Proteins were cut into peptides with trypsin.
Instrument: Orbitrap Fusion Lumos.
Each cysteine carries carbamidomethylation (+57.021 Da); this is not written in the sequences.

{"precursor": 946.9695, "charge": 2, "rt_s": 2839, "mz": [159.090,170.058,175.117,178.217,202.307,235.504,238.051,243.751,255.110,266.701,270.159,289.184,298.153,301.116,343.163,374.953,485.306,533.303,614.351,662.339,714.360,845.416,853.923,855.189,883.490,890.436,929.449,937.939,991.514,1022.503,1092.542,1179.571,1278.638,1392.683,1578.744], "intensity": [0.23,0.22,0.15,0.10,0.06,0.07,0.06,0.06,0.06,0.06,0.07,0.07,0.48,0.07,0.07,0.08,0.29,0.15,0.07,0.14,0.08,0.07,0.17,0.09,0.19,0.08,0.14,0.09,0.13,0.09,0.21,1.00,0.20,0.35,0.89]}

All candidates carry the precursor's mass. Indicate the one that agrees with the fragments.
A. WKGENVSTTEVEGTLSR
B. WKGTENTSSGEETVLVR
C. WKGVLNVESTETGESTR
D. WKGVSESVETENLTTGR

Option A. The b and y ions that match come to 10 for A, 3 for B, 3 for C and 3 for D.

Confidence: almost certain
Fragment ions: 175.117 -> y1, 533.303 -> y5, 662.339 -> y6, 1092.542 -> y10, 1179.571 -> y11, 1278.638 -> y12, 1392.683 -> y13, 1578.744 -> y15, 853.923 -> y16++, 714.360 -> b6, 845.416 -> y16-NH3++, 298.153 -> b2-NH3, 159.090 -> Imm-W